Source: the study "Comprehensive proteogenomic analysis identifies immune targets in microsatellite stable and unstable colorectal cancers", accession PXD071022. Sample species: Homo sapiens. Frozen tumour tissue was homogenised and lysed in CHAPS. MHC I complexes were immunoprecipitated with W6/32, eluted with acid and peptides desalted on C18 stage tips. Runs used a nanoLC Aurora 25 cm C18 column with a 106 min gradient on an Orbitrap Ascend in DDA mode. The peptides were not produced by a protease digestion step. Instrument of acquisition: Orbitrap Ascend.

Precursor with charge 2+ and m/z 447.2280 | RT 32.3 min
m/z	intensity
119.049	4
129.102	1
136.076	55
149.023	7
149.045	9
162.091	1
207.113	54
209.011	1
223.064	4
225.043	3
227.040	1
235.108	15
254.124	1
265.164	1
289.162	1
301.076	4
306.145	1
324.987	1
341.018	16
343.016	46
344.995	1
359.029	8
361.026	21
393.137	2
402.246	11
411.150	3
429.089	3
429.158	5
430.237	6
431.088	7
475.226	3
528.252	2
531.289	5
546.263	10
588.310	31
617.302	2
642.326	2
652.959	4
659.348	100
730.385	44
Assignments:
402.25  y3 +NRL
531.29  y4 +E
588.31  y5 +G
659.35  y6 +A
730.39  y7 +A
235.11  b2 +YA
306.15  b3 +A
642.33  y6-17
207.11  a2
136.08  imm(Y)
Sequences that fit:
1. YAAGENRL	high
Modified residues: none; Formula: C38H60N12O13; Monoisotopic mass: 892.4403 Da; Error: +1.3 ppm; Bonds covered: 5 of 7; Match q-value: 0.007; Protein: Annexin A11 (ANXA11, P50995); Protein positions: 365-372; Species: Homo sapiens; Order not fixed by the main ion series: N6-L8